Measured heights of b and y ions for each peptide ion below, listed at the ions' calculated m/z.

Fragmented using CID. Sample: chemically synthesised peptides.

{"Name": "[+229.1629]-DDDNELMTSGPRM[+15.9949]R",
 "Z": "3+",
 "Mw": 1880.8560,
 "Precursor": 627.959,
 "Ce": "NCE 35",
 "msms": [
  {"mz": 316.668, "intensity": 30, "ion": "y5(2+)"},
  {"mz": 322.154, "intensity": 20, "ion": "y2"},
  {"mz": 345.197, "intensity": 110, "ion": "b1"},
  {"mz": 360.185, "intensity": 20, "ion": "y6(2+)"},
  {"mz": 410.708, "intensity": 30, "ion": "y7(2+)"},
  {"mz": 460.224, "intensity": 330, "ion": "b2"},
  {"mz": 476.229, "intensity": 30, "ion": "y8(2+)"},
  {"mz": 478.255, "intensity": 30, "ion": "y3"},
  {"mz": 532.771, "intensity": 490, "ion": "y9(2+)"},
  {"mz": 575.308, "intensity": 669, "ion": "y4"},
  {"mz": 597.292, "intensity": 100, "ion": "y10(2+)"},
  {"mz": 689.294, "intensity": 200, "ion": "b4"},
  {"mz": 711.827, "intensity": 300, "ion": "y12(2+)"},
  {"mz": 719.362, "intensity": 40, "ion": "y6"},
  {"mz": 769.340, "intensity": 150, "ion": "y13(2+)"},
  {"mz": 780.862, "intensity": 260, "ion": "b12(2+)"},
  {"mz": 818.337, "intensity": 999, "ion": "b5"},
  {"mz": 820.409, "intensity": 90, "ion": "y7"},
  {"mz": 854.379, "intensity": 130, "ion": "b13(2+)"},
  {"mz": 931.421, "intensity": 440, "ion": "b6"},
  {"mz": 1062.461, "intensity": 110, "ion": "b7"},
  {"mz": 1064.534, "intensity": 10, "ion": "y9"},
  {"mz": 1163.509, "intensity": 20, "ion": "b8"},
  {"mz": 1307.620, "intensity": 10, "ion": "y11"}
]}

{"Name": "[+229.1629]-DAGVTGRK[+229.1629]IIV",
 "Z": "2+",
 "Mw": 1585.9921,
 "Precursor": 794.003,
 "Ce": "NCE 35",
 "msms": [
  {"mz": 345.197, "intensity": 90, "ion": "b1"},
  {"mz": 416.234, "intensity": 20, "ion": "b2"},
  {"mz": 457.821, "intensity": 10, "ion": "y6(2+)"},
  {"mz": 473.256, "intensity": 20, "ion": "b3"},
  {"mz": 557.879, "intensity": 20, "ion": "y8(2+)"},
  {"mz": 572.324, "intensity": 80, "ion": "b4"},
  {"mz": 586.390, "intensity": 20, "ion": "y9(2+)"},
  {"mz": 622.380, "intensity": 999, "ion": "b8(2+)"},
  {"mz": 673.372, "intensity": 20, "ion": "b5"},
  {"mz": 678.922, "intensity": 170, "ion": "b9(2+)"},
  {"mz": 701.512, "intensity": 40, "ion": "y4"},
  {"mz": 730.393, "intensity": 30, "ion": "b6"},
  {"mz": 735.464, "intensity": 390, "ion": "b10(2+)"},
  {"mz": 857.613, "intensity": 10, "ion": "y5"},
  {"mz": 886.494, "intensity": 20, "ion": "b7"},
  {"mz": 914.635, "intensity": 30, "ion": "y6"},
  {"mz": 1015.683, "intensity": 30, "ion": "y7"},
  {"mz": 1114.751, "intensity": 30, "ion": "y8"},
  {"mz": 1171.772, "intensity": 30, "ion": "y9"},
  {"mz": 1242.810, "intensity": 70, "ion": "y10"},
  {"mz": 1243.752, "intensity": 40, "ion": "b8"}
]}

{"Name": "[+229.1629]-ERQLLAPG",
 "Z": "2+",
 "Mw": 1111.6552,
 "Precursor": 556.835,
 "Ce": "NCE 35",
 "msms": [
  {"mz": 173.092, "intensity": 160, "ion": "y2"},
  {"mz": 244.129, "intensity": 50, "ion": "y3"},
  {"mz": 359.213, "intensity": 40, "ion": "b1"},
  {"mz": 378.732, "intensity": 90, "ion": "b4(2+)"},
  {"mz": 435.274, "intensity": 420, "ion": "b5(2+)"},
  {"mz": 470.297, "intensity": 40, "ion": "y5"},
  {"mz": 470.793, "intensity": 999, "ion": "b6(2+)"},
  {"mz": 515.314, "intensity": 40, "ion": "b2"},
  {"mz": 519.319, "intensity": 250, "ion": "b7(2+)"},
  {"mz": 643.372, "intensity": 20, "ion": "b3"},
  {"mz": 754.457, "intensity": 50, "ion": "y7"},
  {"mz": 756.457, "intensity": 80, "ion": "b4"},
  {"mz": 869.541, "intensity": 160, "ion": "b5"},
  {"mz": 940.578, "intensity": 519, "ion": "b6"}
]}

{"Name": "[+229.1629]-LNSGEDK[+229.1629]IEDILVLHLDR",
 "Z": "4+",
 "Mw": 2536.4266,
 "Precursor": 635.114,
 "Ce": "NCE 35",
 "msms": [
  {"mz": 251.485, "intensity": 30, "ion": "y6(3+)"},
  {"mz": 270.648, "intensity": 120, "ion": "y4(2+)"},
  {"mz": 290.146, "intensity": 20, "ion": "y2"},
  {"mz": 327.190, "intensity": 70, "ion": "y5(2+)"},
  {"mz": 343.254, "intensity": 290, "ion": "b1"},
  {"mz": 376.724, "intensity": 260, "ion": "y6(2+)"},
  {"mz": 403.230, "intensity": 140, "ion": "y3"},
  {"mz": 433.266, "intensity": 90, "ion": "y7(2+)"},
  {"mz": 445.926, "intensity": 20, "ion": "y11(3+)"},
  {"mz": 457.297, "intensity": 60, "ion": "b2"},
  {"mz": 489.808, "intensity": 240, "ion": "y8(2+)"},
  {"mz": 540.289, "intensity": 659, "ion": "y4"},
  {"mz": 544.329, "intensity": 140, "ion": "b3"},
  {"mz": 547.322, "intensity": 50, "ion": "y9(2+)"},
  {"mz": 565.012, "intensity": 110, "ion": "y12(3+)"},
  {"mz": 601.351, "intensity": 320, "ion": "b4"},
  {"mz": 603.354, "intensity": 170, "ion": "y13(3+)"},
  {"mz": 611.843, "intensity": 40, "ion": "y10(2+)"},
  {"mz": 653.373, "intensity": 370, "ion": "y5"},
  {"mz": 658.385, "intensity": 160, "ion": "b8(2+)"},
  {"mz": 665.375, "intensity": 20, "ion": "y15(3+)"},
  {"mz": 668.385, "intensity": 20, "ion": "y11(2+)"},
  {"mz": 694.386, "intensity": 20, "ion": "y16(3+)"},
  {"mz": 712.409, "intensity": 120, "ion": "b15(3+)"},
  {"mz": 722.906, "intensity": 90, "ion": "b9(2+)"},
  {"mz": 730.393, "intensity": 40, "ion": "b5"},
  {"mz": 732.401, "intensity": 60, "ion": "y17(3+)"},
  {"mz": 750.103, "intensity": 40, "ion": "b16(3+)"},
  {"mz": 752.441, "intensity": 350, "ion": "y6"},
  {"mz": 780.419, "intensity": 999, "ion": "b10(2+)"},
  {"mz": 788.446, "intensity": 310, "ion": "b17(3+)"},
  {"mz": 836.962, "intensity": 759, "ion": "b11(2+)"},
  {"mz": 845.420, "intensity": 60, "ion": "b6"},
  {"mz": 847.014, "intensity": 30, "ion": "y12(2+)"},
  {"mz": 865.525, "intensity": 120, "ion": "y7"},
  {"mz": 893.504, "intensity": 609, "ion": "b12(2+)"},
  {"mz": 943.038, "intensity": 440, "ion": "b13(2+)"},
  {"mz": 978.609, "intensity": 30, "ion": "y8"},
  {"mz": 999.580, "intensity": 160, "ion": "b14(2+)"},
  {"mz": 1041.076, "intensity": 80, "ion": "y16(2+)"},
  {"mz": 1068.109, "intensity": 10, "ion": "b15(2+)"},
  {"mz": 1093.636, "intensity": 50, "ion": "y9"},
  {"mz": 1098.097, "intensity": 50, "ion": "y17(2+)"},
  {"mz": 1222.679, "intensity": 20, "ion": "y10"}
]}

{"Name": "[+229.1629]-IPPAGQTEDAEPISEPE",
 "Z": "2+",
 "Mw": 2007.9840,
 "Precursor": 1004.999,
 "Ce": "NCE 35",
 "msms": [
  {"mz": 343.254, "intensity": 210, "ion": "b1"},
  {"mz": 374.156, "intensity": 20, "ion": "y3"},
  {"mz": 461.188, "intensity": 40, "ion": "y4"},
  {"mz": 574.272, "intensity": 10, "ion": "y5"},
  {"mz": 608.397, "intensity": 20, "ion": "b4"},
  {"mz": 665.418, "intensity": 10, "ion": "b5"},
  {"mz": 671.325, "intensity": 559, "ion": "y6"},
  {"mz": 793.477, "intensity": 30, "ion": "b6"},
  {"mz": 800.367, "intensity": 120, "ion": "y7"},
  {"mz": 871.404, "intensity": 90, "ion": "y8"},
  {"mz": 894.525, "intensity": 30, "ion": "b7"},
  {"mz": 986.431, "intensity": 170, "ion": "y9"},
  {"mz": 1023.567, "intensity": 70, "ion": "b8"},
  {"mz": 1115.474, "intensity": 20, "ion": "y10"},
  {"mz": 1138.594, "intensity": 50, "ion": "b9"},
  {"mz": 1209.631, "intensity": 150, "ion": "b10"},
  {"mz": 1216.522, "intensity": 10, "ion": "y11"},
  {"mz": 1338.674, "intensity": 999, "ion": "b11"},
  {"mz": 1548.811, "intensity": 160, "ion": "b13"},
  {"mz": 1635.843, "intensity": 60, "ion": "b14"},
  {"mz": 1666.744, "intensity": 300, "ion": "y16"},
  {"mz": 1764.885, "intensity": 939, "ion": "b15"}
]}

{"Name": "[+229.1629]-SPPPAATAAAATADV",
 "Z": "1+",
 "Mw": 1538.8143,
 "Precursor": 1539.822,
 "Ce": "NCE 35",
 "msms": [
  {"mz": 679.398, "intensity": 30, "ion": "b5"},
  {"mz": 750.435, "intensity": 60, "ion": "b6"},
  {"mz": 851.482, "intensity": 50, "ion": "b7"},
  {"mz": 922.520, "intensity": 80, "ion": "b8"},
  {"mz": 993.557, "intensity": 150, "ion": "b9"},
  {"mz": 1029.521, "intensity": 30, "ion": "y12"},
  {"mz": 1064.594, "intensity": 200, "ion": "b10"},
  {"mz": 1126.574, "intensity": 100, "ion": "y13"},
  {"mz": 1135.631, "intensity": 210, "ion": "b11"},
  {"mz": 1223.627, "intensity": 999, "ion": "y14"},
  {"mz": 1236.679, "intensity": 120, "ion": "b12"},
  {"mz": 1307.716, "intensity": 80, "ion": "b13"},
  {"mz": 1422.743, "intensity": 400, "ion": "b14"}
]}

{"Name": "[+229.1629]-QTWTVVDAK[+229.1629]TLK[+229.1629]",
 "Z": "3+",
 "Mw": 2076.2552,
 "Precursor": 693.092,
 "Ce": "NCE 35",
 "msms": [
  {"mz": 358.229, "intensity": 60, "ion": "b1"},
  {"mz": 376.276, "intensity": 260, "ion": "y1"},
  {"mz": 459.276, "intensity": 50, "ion": "b2"},
  {"mz": 474.336, "intensity": 60, "ion": "y4(2+)"},
  {"mz": 489.360, "intensity": 70, "ion": "y2"},
  {"mz": 509.855, "intensity": 999, "ion": "y5(2+)"},
  {"mz": 567.368, "intensity": 70, "ion": "y6(2+)"},
  {"mz": 590.407, "intensity": 90, "ion": "y3"},
  {"mz": 616.903, "intensity": 90, "ion": "y7(2+)"},
  {"mz": 645.356, "intensity": 100, "ion": "b3"},
  {"mz": 666.437, "intensity": 70, "ion": "y8(2+)"},
  {"mz": 716.961, "intensity": 60, "ion": "y9(2+)"},
  {"mz": 744.435, "intensity": 140, "ion": "b9(2+)"},
  {"mz": 746.403, "intensity": 50, "ion": "b4"},
  {"mz": 794.959, "intensity": 60, "ion": "b10(2+)"},
  {"mz": 810.000, "intensity": 110, "ion": "y10(2+)"},
  {"mz": 845.472, "intensity": 60, "ion": "b5"},
  {"mz": 851.501, "intensity": 60, "ion": "b11(2+)"},
  {"mz": 860.524, "intensity": 230, "ion": "y11(2+)"},
  {"mz": 944.540, "intensity": 60, "ion": "b6"},
  {"mz": 1018.703, "intensity": 20, "ion": "y5"},
  {"mz": 1059.567, "intensity": 260, "ion": "b7"},
  {"mz": 1130.604, "intensity": 10, "ion": "b8"},
  {"mz": 1133.729, "intensity": 20, "ion": "y6"},
  {"mz": 1232.798, "intensity": 30, "ion": "y7"}
]}

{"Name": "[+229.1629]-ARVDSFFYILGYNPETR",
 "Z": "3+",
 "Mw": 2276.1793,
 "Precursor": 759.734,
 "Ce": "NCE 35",
 "msms": [
  {"mz": 276.167, "intensity": 54, "ion": "y2"},
  {"mz": 301.207, "intensity": 21, "ion": "b1"},
  {"mz": 336.206, "intensity": 107, "ion": "b4(2+)"},
  {"mz": 379.722, "intensity": 11, "ion": "b5(2+)"},
  {"mz": 390.188, "intensity": 11, "ion": "y6(2+)"},
  {"mz": 453.256, "intensity": 32, "ion": "b6(2+)"},
  {"mz": 457.308, "intensity": 21, "ion": "b2"},
  {"mz": 475.241, "intensity": 32, "ion": "y8(2+)"},
  {"mz": 502.262, "intensity": 118, "ion": "y4"},
  {"mz": 526.790, "intensity": 161, "ion": "b7(2+)"},
  {"mz": 531.783, "intensity": 21, "ion": "y9(2+)"},
  {"mz": 556.377, "intensity": 32, "ion": "b3"},
  {"mz": 608.322, "intensity": 698, "ion": "b8(2+)"},
  {"mz": 613.314, "intensity": 54, "ion": "y10(2+)"},
  {"mz": 616.305, "intensity": 140, "ion": "y5"},
  {"mz": 664.864, "intensity": 999, "ion": "b9(2+)"},
  {"mz": 671.404, "intensity": 64, "ion": "b4"},
  {"mz": 686.848, "intensity": 97, "ion": "y11(2+)"},
  {"mz": 721.406, "intensity": 687, "ion": "b10(2+)"},
  {"mz": 749.916, "intensity": 129, "ion": "b11(2+)"},
  {"mz": 779.368, "intensity": 172, "ion": "y6"},
  {"mz": 803.899, "intensity": 32, "ion": "y13(2+)"},
  {"mz": 831.448, "intensity": 97, "ion": "b12(2+)"},
  {"mz": 836.390, "intensity": 698, "ion": "y7"},
  {"mz": 861.412, "intensity": 21, "ion": "y14(2+)"},
  {"mz": 888.470, "intensity": 215, "ion": "b13(2+)"},
  {"mz": 905.504, "intensity": 54, "ion": "b6"},
  {"mz": 910.946, "intensity": 32, "ion": "y15(2+)"},
  {"mz": 949.474, "intensity": 387, "ion": "y8"},
  {"mz": 988.997, "intensity": 32, "ion": "y16(2+)"},
  {"mz": 1001.517, "intensity": 140, "ion": "b15(2+)"},
  {"mz": 1052.041, "intensity": 54, "ion": "b16(2+)"},
  {"mz": 1052.573, "intensity": 129, "ion": "b7"},
  {"mz": 1062.558, "intensity": 183, "ion": "y9"},
  {"mz": 1215.636, "intensity": 97, "ion": "b8"},
  {"mz": 1225.621, "intensity": 21, "ion": "y10"},
  {"mz": 1328.720, "intensity": 43, "ion": "b9"},
  {"mz": 1441.804, "intensity": 11, "ion": "b10"},
  {"mz": 1606.790, "intensity": 32, "ion": "y13"}
]}

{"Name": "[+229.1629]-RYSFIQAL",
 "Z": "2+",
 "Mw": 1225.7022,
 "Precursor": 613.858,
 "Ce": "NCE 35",
 "msms": [
  {"mz": 203.139, "intensity": 20, "ion": "y2"},
  {"mz": 331.198, "intensity": 20, "ion": "y3"},
  {"mz": 386.271, "intensity": 30, "ion": "b1"},
  {"mz": 392.221, "intensity": 30, "ion": "b4(2+)"},
  {"mz": 448.763, "intensity": 120, "ion": "b5(2+)"},
  {"mz": 512.792, "intensity": 689, "ion": "b6(2+)"},
  {"mz": 548.311, "intensity": 999, "ion": "b7(2+)"},
  {"mz": 549.335, "intensity": 240, "ion": "b2"},
  {"mz": 591.350, "intensity": 70, "ion": "y5"},
  {"mz": 636.367, "intensity": 20, "ion": "b3"},
  {"mz": 783.435, "intensity": 40, "ion": "b4"},
  {"mz": 841.445, "intensity": 20, "ion": "y7"},
  {"mz": 896.519, "intensity": 120, "ion": "b5"},
  {"mz": 1024.578, "intensity": 80, "ion": "b6"},
  {"mz": 1095.615, "intensity": 20, "ion": "b7"}
]}

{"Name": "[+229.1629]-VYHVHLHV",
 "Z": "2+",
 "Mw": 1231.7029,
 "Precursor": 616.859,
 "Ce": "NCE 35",
 "msms": [
  {"mz": 255.145, "intensity": 310, "ion": "y2"},
  {"mz": 329.239, "intensity": 40, "ion": "b1"},
  {"mz": 368.229, "intensity": 90, "ion": "y3"},
  {"mz": 371.211, "intensity": 10, "ion": "y6(2+)"},
  {"mz": 433.248, "intensity": 280, "ion": "b5(2+)"},
  {"mz": 452.743, "intensity": 10, "ion": "y7(2+)"},
  {"mz": 489.790, "intensity": 340, "ion": "b6(2+)"},
  {"mz": 492.302, "intensity": 70, "ion": "b2"},
  {"mz": 505.288, "intensity": 120, "ion": "y4"},
  {"mz": 558.319, "intensity": 999, "ion": "b7(2+)"},
  {"mz": 604.357, "intensity": 70, "ion": "y5"},
  {"mz": 629.361, "intensity": 110, "ion": "b3"},
  {"mz": 728.429, "intensity": 270, "ion": "b4"},
  {"mz": 741.415, "intensity": 30, "ion": "y6"},
  {"mz": 865.488, "intensity": 280, "ion": "b5"},
  {"mz": 904.479, "intensity": 50, "ion": "y7"},
  {"mz": 978.572, "intensity": 589, "ion": "b6"}
]}

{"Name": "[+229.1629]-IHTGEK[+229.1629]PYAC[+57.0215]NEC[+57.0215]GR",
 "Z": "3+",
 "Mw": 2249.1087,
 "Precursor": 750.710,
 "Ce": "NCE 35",
 "msms": [
  {"mz": 343.254, "intensity": 220, "ion": "b1"},
  {"mz": 392.171, "intensity": 170, "ion": "y3"},
  {"mz": 398.147, "intensity": 20, "ion": "y6(2+)"},
  {"mz": 480.313, "intensity": 120, "ion": "b2"},
  {"mz": 521.214, "intensity": 40, "ion": "y4"},
  {"mz": 562.845, "intensity": 440, "ion": "b6(2+)"},
  {"mz": 563.724, "intensity": 250, "ion": "y9(2+)"},
  {"mz": 581.361, "intensity": 60, "ion": "b3"},
  {"mz": 611.371, "intensity": 40, "ion": "b7(2+)"},
  {"mz": 635.257, "intensity": 100, "ion": "y5"},
  {"mz": 638.382, "intensity": 30, "ion": "b4"},
  {"mz": 692.903, "intensity": 210, "ion": "b8(2+)"},
  {"mz": 728.422, "intensity": 250, "ion": "b9(2+)"},
  {"mz": 742.353, "intensity": 350, "ion": "y10(2+)"},
  {"mz": 767.425, "intensity": 240, "ion": "b5"},
  {"mz": 795.287, "intensity": 100, "ion": "y6"},
  {"mz": 806.874, "intensity": 60, "ion": "y11(2+)"},
  {"mz": 808.437, "intensity": 40, "ion": "b10(2+)"},
  {"mz": 835.385, "intensity": 230, "ion": "y12(2+)"},
  {"mz": 865.458, "intensity": 100, "ion": "b11(2+)"},
  {"mz": 866.324, "intensity": 180, "ion": "y7"},
  {"mz": 885.909, "intensity": 380, "ion": "y13(2+)"},
  {"mz": 929.980, "intensity": 370, "ion": "b12(2+)"},
  {"mz": 954.438, "intensity": 999, "ion": "y14(2+)"},
  {"mz": 1009.995, "intensity": 50, "ion": "b13(2+)"},
  {"mz": 1029.388, "intensity": 130, "ion": "y8"},
  {"mz": 1038.506, "intensity": 280, "ion": "b14(2+)"},
  {"mz": 1124.683, "intensity": 30, "ion": "b6"},
  {"mz": 1126.440, "intensity": 480, "ion": "y9"}
]}

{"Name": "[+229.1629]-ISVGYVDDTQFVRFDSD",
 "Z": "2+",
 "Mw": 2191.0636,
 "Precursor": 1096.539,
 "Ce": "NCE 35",
 "msms": [
  {"mz": 343.254, "intensity": 50, "ion": "b1"},
  {"mz": 430.286, "intensity": 80, "ion": "b2"},
  {"mz": 529.355, "intensity": 70, "ion": "b3"},
  {"mz": 586.376, "intensity": 70, "ion": "b4"},
  {"mz": 639.273, "intensity": 40, "ion": "y5"},
  {"mz": 722.323, "intensity": 20, "ion": "y12(2+)"},
  {"mz": 738.342, "intensity": 30, "ion": "y6"},
  {"mz": 749.440, "intensity": 100, "ion": "b5"},
  {"mz": 803.855, "intensity": 20, "ion": "y13(2+)"},
  {"mz": 848.508, "intensity": 80, "ion": "b6"},
  {"mz": 855.457, "intensity": 110, "ion": "b13(2+)"},
  {"mz": 881.900, "intensity": 20, "ion": "y15(2+)"},
  {"mz": 885.410, "intensity": 30, "ion": "y7"},
  {"mz": 925.416, "intensity": 10, "ion": "y16(2+)"},
  {"mz": 928.991, "intensity": 70, "ion": "b14(2+)"},
  {"mz": 963.535, "intensity": 410, "ion": "b7"},
  {"mz": 986.504, "intensity": 999, "ion": "b15(2+)"},
  {"mz": 1013.469, "intensity": 40, "ion": "y8"},
  {"mz": 1030.020, "intensity": 220, "ion": "b16(2+)"},
  {"mz": 1078.562, "intensity": 490, "ion": "b8"},
  {"mz": 1114.516, "intensity": 440, "ion": "y9"},
  {"mz": 1179.609, "intensity": 30, "ion": "b9"},
  {"mz": 1229.543, "intensity": 320, "ion": "y10"},
  {"mz": 1307.668, "intensity": 30, "ion": "b10"},
  {"mz": 1344.570, "intensity": 80, "ion": "y11"},
  {"mz": 1443.639, "intensity": 60, "ion": "y12"},
  {"mz": 1454.736, "intensity": 20, "ion": "b11"},
  {"mz": 1553.805, "intensity": 40, "ion": "b12"},
  {"mz": 1606.702, "intensity": 30, "ion": "y13"},
  {"mz": 1663.724, "intensity": 110, "ion": "y14"},
  {"mz": 1762.792, "intensity": 40, "ion": "y15"},
  {"mz": 1849.824, "intensity": 100, "ion": "y16"}
]}

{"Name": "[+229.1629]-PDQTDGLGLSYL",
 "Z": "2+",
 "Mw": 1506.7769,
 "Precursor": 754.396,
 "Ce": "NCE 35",
 "msms": [
  {"mz": 295.165, "intensity": 10, "ion": "y2"},
  {"mz": 382.197, "intensity": 10, "ion": "y3"},
  {"mz": 552.303, "intensity": 10, "ion": "y5"},
  {"mz": 665.387, "intensity": 20, "ion": "y6"},
  {"mz": 671.356, "intensity": 10, "ion": "b4"},
  {"mz": 722.408, "intensity": 999, "ion": "y7"},
  {"mz": 956.489, "intensity": 40, "ion": "b7"},
  {"mz": 1013.510, "intensity": 20, "ion": "b8"},
  {"mz": 1126.594, "intensity": 40, "ion": "b9"},
  {"mz": 1213.626, "intensity": 30, "ion": "b10"}
]}